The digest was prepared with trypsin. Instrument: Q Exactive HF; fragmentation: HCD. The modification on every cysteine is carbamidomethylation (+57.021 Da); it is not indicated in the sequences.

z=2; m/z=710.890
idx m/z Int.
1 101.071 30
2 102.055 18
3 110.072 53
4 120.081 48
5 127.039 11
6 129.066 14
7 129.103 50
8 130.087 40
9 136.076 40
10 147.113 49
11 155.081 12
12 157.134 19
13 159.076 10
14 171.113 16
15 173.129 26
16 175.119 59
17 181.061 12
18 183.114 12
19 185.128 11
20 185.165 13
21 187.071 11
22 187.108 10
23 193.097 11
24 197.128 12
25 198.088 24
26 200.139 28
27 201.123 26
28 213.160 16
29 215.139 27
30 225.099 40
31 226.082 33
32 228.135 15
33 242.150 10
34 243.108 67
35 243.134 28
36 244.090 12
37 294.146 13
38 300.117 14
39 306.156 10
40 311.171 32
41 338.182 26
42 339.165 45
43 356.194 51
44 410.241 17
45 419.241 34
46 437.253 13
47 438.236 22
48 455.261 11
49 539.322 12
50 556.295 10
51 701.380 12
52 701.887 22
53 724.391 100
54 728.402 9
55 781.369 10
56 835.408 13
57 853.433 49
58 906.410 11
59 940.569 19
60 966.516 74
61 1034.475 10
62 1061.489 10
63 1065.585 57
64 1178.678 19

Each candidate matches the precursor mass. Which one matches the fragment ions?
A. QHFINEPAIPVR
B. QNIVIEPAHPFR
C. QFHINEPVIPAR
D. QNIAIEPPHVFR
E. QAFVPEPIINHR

B, i.e. QNIVIEPAHPFR. How many b and y ions match? 1 for A, 11 for B, 1 for C, 5 for D and 1 for E.

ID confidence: 0.99
Annotated peaks:
101.071,a1
102.055,imm(E)
110.072,imm(H)
120.081,imm(F)
175.119,y1
185.165,IV-CO internal
200.139,NI-CO internal
213.160,IV internal
215.139,IE-CO internal
225.099,b2-H2O
226.082,b2-NH3
228.135,NI internal
243.108,b2
243.134,IE internal
306.156,PAH internal
338.182,b3-H2O
339.165,b3-NH3
356.194,b3
419.241,y3
437.253,b4-H2O
438.236,b4-NH3
455.261,b4
556.295,y4
701.887,p-H2O^2+
724.391,y6
853.433,y7
966.516,y8
1065.585,y9
1178.678,y10